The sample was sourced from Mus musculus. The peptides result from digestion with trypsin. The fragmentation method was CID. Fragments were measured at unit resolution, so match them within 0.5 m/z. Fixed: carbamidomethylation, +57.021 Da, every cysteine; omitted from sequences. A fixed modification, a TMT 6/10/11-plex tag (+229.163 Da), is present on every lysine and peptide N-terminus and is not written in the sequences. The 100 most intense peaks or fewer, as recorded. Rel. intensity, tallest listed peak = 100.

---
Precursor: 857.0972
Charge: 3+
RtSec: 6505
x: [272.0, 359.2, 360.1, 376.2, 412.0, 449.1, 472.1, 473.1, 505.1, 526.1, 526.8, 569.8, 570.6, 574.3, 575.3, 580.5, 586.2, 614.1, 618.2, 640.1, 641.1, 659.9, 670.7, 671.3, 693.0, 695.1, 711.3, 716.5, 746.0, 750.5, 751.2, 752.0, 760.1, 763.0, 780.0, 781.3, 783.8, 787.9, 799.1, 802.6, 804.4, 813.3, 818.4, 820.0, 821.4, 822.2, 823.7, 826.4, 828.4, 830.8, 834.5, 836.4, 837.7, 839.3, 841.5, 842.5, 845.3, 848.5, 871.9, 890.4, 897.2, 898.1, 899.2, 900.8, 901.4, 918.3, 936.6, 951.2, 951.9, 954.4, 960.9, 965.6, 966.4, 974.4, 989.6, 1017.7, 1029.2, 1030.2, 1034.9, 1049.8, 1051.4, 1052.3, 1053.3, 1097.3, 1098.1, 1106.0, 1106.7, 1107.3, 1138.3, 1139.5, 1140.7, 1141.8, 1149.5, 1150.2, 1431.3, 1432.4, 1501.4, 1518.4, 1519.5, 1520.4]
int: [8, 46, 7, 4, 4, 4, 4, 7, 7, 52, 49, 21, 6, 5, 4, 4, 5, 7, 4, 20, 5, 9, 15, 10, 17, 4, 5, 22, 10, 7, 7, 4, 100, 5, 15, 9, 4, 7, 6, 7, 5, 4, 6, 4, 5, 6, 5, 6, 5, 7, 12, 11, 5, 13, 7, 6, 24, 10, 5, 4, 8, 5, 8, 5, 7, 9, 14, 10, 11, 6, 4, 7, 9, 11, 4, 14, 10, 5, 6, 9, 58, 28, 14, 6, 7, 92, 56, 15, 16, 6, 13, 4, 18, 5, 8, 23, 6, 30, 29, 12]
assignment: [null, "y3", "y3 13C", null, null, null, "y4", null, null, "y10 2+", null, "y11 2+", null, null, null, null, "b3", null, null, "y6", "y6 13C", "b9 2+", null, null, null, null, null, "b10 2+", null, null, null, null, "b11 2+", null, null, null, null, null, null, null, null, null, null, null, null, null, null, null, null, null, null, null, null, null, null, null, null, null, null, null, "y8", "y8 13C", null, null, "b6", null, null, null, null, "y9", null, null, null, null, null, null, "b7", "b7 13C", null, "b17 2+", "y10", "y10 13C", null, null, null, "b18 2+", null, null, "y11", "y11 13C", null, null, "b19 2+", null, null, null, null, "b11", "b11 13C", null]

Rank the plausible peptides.
AWVSDIQECLSPGPCPAISPR (99%)

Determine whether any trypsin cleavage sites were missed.
None.

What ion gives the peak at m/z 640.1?
The ion y6 gives the peak at m/z 640.1; it corresponds to the last 6 residues (PAISPR), charge 1+.

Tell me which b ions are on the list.
b3, b6, b7, b9, b10, b11, b17, b18 and b19.

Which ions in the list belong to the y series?
y3, y4, y6, y8, y9, y10 and y11.